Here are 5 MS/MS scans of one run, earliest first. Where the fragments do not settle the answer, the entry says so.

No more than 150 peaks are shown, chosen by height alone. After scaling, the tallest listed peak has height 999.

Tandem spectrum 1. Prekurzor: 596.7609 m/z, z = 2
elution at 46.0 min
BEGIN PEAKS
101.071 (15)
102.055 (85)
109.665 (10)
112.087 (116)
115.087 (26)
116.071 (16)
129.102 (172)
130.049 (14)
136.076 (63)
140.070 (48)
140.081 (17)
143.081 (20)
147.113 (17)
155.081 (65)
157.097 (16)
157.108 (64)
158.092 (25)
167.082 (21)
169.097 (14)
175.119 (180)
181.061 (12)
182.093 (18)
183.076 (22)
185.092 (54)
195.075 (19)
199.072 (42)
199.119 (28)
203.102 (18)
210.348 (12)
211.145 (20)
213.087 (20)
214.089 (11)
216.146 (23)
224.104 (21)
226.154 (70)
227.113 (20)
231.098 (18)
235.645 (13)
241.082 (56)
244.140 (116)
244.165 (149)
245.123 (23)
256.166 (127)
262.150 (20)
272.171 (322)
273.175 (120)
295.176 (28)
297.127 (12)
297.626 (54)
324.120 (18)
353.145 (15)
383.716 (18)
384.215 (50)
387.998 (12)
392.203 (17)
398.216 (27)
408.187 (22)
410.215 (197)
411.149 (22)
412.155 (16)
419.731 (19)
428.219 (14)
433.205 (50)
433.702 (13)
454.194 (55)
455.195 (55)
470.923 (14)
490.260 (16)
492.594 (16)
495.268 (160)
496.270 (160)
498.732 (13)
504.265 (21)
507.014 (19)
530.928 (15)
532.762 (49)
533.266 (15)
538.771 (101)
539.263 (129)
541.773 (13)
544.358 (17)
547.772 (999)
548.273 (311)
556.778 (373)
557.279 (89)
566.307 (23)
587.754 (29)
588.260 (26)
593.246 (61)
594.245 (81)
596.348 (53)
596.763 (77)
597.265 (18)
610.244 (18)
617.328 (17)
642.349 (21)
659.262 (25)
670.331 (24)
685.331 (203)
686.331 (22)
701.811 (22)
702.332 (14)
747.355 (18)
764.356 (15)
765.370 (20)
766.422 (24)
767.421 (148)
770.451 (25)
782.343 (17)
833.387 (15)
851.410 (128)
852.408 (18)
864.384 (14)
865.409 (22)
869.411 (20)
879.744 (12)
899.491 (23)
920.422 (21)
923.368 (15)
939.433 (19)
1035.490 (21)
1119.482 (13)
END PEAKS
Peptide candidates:
#1 RSPS[+79.9663]PYYSR (confidence 0.90)
PTMs: phosphorylation on S4
Precursor error: -0.1 ppm
Explained intensity: 40%
Residues the ladder does not order: R1-S2, P3-S4, P5-Y7
Interpreted peaks: 547.772 p-98^2+, 548.273 p-98^2+ iso1, 685.331 y5, 410.215 b4-98, 175.119 y1, 851.410 y7-98, 244.140 b2, 112.087 immonium R-17, 596.763 p^2+, 157.108 y1-18, 136.076 immonium Y, 587.754 p-18^2+, 588.260 p-18^2+ iso1, 158.092 y1-17, 670.331 b6-98, 245.123 y2-17, 216.146 a2, 686.331 y5 iso1, 408.187 y3-17, 920.422 b8-98, 227.113 b2-17, 262.150 y2, 852.408 y7-98 iso1, 597.265 p^2+ iso1, 833.387 b7-98

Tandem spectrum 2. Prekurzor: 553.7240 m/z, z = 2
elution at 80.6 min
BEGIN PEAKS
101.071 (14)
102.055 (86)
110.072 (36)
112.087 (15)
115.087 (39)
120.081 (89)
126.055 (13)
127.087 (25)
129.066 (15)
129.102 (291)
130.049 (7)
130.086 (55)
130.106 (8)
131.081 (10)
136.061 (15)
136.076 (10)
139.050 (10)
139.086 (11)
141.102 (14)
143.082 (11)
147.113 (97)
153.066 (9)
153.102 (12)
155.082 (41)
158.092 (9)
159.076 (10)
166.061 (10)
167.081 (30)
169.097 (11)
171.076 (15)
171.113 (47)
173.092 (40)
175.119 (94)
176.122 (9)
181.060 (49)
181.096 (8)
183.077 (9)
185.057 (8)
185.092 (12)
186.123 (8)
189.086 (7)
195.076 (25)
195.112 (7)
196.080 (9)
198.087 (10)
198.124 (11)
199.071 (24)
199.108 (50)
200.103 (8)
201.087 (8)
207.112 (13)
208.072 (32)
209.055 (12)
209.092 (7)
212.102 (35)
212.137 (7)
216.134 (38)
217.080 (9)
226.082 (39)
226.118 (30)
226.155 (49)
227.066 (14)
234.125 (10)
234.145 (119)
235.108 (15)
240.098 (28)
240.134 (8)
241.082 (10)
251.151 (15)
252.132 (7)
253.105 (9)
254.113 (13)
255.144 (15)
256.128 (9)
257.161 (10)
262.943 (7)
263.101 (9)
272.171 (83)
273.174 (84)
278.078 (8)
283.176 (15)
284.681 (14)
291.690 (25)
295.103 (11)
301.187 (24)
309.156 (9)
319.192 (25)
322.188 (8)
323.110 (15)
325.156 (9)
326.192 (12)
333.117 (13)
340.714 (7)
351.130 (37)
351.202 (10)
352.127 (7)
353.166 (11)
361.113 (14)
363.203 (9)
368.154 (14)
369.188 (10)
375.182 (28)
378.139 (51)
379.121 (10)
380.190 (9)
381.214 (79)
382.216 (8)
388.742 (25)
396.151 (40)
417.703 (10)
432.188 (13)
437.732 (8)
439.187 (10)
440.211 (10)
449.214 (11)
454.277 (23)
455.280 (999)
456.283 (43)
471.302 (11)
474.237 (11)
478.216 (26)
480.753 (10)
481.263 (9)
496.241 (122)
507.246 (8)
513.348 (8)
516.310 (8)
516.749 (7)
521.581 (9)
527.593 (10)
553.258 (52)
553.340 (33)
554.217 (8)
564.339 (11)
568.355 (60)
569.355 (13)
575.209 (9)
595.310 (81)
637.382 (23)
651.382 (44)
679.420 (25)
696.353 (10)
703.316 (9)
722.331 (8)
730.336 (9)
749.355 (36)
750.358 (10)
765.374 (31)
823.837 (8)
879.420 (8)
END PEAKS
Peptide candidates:
#1 ENS[+79.9663]TVDFSK (confidence 0.80)
#2 ENST[+79.9663]VDFSK (confidence 0.20)
Interpreted peaks, taking the likeliest candidate: 129.102 y1-18, 496.241 y4, 234.145 y2, 147.113 y1, 120.081 immonium F, 102.055 a1, 595.310 y5, 381.214 y3, 130.086 y1-17, 226.082 b2-18, 216.134 y2-18, 765.374 y7-98, 227.066 b2-17, 696.353 y6, 440.211 y8-98^2+, 363.203 y3-18, 879.420 y8-98, 130.106 y1-18 iso1, 382.216 y3 iso1

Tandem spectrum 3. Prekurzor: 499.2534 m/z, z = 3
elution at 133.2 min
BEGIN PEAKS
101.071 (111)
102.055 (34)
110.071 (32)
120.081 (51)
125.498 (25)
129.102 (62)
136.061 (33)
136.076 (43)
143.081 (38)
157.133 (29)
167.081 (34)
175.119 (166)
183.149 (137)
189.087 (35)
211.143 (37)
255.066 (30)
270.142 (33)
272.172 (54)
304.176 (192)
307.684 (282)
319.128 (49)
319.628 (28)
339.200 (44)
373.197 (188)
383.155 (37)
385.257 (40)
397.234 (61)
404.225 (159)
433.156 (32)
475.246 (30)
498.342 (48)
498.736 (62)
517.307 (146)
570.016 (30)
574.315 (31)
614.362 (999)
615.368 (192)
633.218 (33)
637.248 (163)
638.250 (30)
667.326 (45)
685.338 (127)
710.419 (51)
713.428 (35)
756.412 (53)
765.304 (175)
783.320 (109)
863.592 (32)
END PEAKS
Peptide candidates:
#1 RFS[+79.9663]PSQVPIQTR (confidence 0.98)
PTMs: phosphorylation on S3
Precursor error: +2.6 ppm
Explained intensity: 77%
Residues the ladder does not order: R1-F2, S3-Q6, Q10-T11
Interpreted peaks: 614.362 y5, 307.684 y5^2+, 615.368 y5 iso1, 304.176 b2, 373.197 b3-98, 765.304 b6-18, 175.119 y1, 637.248 b5-18, 404.225 y3, 517.307 y4, 183.149 PI-28 internal, 685.338 b6-98, 101.071 immonium Q, 783.320 b6, 120.081 immonium F, 319.128 b5-18^2+, 339.200 PIQ internal, 211.143 PI internal, 383.155 b6-18^2+, 713.428 y6, 638.250 b5-18 iso1, 319.628 b5-18^2+ iso1

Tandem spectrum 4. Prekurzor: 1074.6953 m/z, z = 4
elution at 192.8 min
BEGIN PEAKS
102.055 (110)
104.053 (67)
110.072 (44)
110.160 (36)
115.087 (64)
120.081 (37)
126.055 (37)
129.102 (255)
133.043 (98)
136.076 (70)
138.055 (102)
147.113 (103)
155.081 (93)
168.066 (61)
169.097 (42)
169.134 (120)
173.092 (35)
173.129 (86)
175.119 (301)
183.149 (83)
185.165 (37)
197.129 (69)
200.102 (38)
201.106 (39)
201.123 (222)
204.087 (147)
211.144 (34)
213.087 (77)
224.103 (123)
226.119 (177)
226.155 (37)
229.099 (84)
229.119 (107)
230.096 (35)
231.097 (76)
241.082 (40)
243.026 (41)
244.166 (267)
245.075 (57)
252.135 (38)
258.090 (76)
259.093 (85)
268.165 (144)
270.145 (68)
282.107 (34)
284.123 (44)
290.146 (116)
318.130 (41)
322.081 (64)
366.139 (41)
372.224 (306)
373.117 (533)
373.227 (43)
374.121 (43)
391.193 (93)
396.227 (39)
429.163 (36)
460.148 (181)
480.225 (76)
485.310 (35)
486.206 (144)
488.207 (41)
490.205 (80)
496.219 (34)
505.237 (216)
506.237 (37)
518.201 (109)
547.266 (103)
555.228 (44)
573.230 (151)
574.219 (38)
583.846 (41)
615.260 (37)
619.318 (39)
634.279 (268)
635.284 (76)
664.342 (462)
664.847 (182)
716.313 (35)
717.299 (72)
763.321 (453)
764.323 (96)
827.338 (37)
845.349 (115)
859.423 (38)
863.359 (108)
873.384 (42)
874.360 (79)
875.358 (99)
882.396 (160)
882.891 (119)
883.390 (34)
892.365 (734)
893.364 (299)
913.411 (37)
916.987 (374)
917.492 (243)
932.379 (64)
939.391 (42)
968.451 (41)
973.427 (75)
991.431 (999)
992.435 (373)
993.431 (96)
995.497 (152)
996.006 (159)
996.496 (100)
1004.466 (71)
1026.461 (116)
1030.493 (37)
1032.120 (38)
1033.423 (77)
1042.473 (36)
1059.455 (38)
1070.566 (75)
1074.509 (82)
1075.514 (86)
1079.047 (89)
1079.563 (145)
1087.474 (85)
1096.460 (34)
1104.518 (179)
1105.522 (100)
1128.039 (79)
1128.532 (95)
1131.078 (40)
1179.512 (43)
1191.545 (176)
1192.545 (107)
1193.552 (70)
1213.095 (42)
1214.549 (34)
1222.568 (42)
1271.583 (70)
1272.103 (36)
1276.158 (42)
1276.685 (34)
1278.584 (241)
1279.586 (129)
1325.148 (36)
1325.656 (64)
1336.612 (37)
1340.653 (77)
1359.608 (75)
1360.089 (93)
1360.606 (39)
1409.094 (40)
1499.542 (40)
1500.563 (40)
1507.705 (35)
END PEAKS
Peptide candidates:
#1 LSSSEETESTQC[+57.0215]C[+57.0215]PGS[+79.9663]PVAQTESPC[+57.0215]DLSSIVEEENTDR (confidence 0.55)
#2 LSSSEETESTQC[+57.0215]C[+57.0215]PGSPVAQTES[+79.9663]PC[+57.0215]DLSSIVEEENTDR (confidence 0.15)
#3 LSSSEETES[+79.9663]TQC[+57.0215]C[+57.0215]PGSPVAQTESPC[+57.0215]DLSSIVEEENTDR (confidence 0.05)
Interpreted peaks, taking the likeliest candidate: 991.431 y8, 892.365 y7, 373.117 PC[+57.0215]D internal, 763.321 y6, 992.435 y8 iso1, 175.119 y1, 893.364 y7 iso1, 634.279 y5, 1278.584 y11, 201.123 b2, 505.237 y4, 460.148 SPC[+57.0215]D internal, 1104.518 y9, 1191.545 y10, 882.396 y15^2+, 573.230 PC[+57.0215]DLS internal, 268.165 PVA internal, 1279.586 y11 iso1, 169.134 PV-28 internal, 882.891 y15^2+ iso1, 290.146 y2, 845.349 b8-18, 102.055 immonium E, 518.201 PGS[+79.9663]PV internal, 863.359 b8, 1192.545 y10 iso1, 229.119 DL internal, 1105.522 y9 iso1, 133.043 immonium C(cam), 993.431 y8 iso2, 764.323 y6 iso1, 391.193 y3, 155.081 PG internal, 173.129 a2, 259.093 EE internal, 874.360 y7-18, 1033.423 b10-18, 213.087 ET-18 internal, 231.097 ET internal, 258.090 C[+57.0215]P internal, 635.284 y5 iso1, 973.427 y8-18, 1193.552 y10 iso2, 197.129 PV internal, 270.145 b3-18, 322.081 PGS[+79.9663] internal, 932.379 b9-18, 374.121 PC[+57.0215]D internal iso1, 1179.512 b11, 873.384 y15-18^2+, 488.207 y4-17, 318.130 TES internal, 241.082 EE-18 internal, 396.227 PVAQ internal, 200.102 AQ internal, 615.260 b6-18, 506.237 y4 iso1, 230.096 C[+57.0215]P-28 internal, 716.313 b7-18, 1096.460 y19-17^2+, 883.390 y15^2+ iso2, 496.219 y8^2+

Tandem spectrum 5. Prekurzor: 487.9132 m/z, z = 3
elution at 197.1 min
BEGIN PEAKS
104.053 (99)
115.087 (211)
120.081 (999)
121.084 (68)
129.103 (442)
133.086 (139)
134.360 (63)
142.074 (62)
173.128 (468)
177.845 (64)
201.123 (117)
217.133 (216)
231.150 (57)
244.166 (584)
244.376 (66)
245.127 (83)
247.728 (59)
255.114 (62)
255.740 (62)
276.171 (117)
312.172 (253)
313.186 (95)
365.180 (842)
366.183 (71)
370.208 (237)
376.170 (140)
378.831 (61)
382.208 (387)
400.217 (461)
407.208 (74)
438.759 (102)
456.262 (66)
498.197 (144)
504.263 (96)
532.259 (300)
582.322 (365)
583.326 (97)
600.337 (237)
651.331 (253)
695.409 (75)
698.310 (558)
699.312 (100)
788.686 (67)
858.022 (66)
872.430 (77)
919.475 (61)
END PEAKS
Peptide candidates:
#1 FKMPFLSISS[+79.9663]PK (confidence 0.95)
PTMs: phosphorylation on S10
Precursor error: +2.7 ppm
Explained intensity: 57%
Residues the ladder does not order: F1-K2, S7-I8, S9-S10, P11-K12
Interpreted peaks: 120.081 immonium F, 244.166 y2, 698.310 y6, 173.128 LS-28 internal, 400.217 y4-98, 129.103 y1-18, 651.331 b5, 600.337 y6-98, 217.133 PF-28 internal, 498.197 y4, 376.170 MPF internal, 276.171 b2, 201.123 LS internal, 699.312 y6 iso1, 104.053 immonium M, 504.263 b4, 313.186 y3-98, 245.127 PF internal, 407.208 b3, 121.084 immonium F iso1

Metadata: In terms of species, the sample is from Homo sapiens. Recorded for this sample: health: multiple myeloma; strain: AMO-1; extract: phosphopeptide enrichment (Fe3+-IMAC). The digesting enzyme was trypsin. Spectra from Q Exactive Plus, fragmentation method HCD.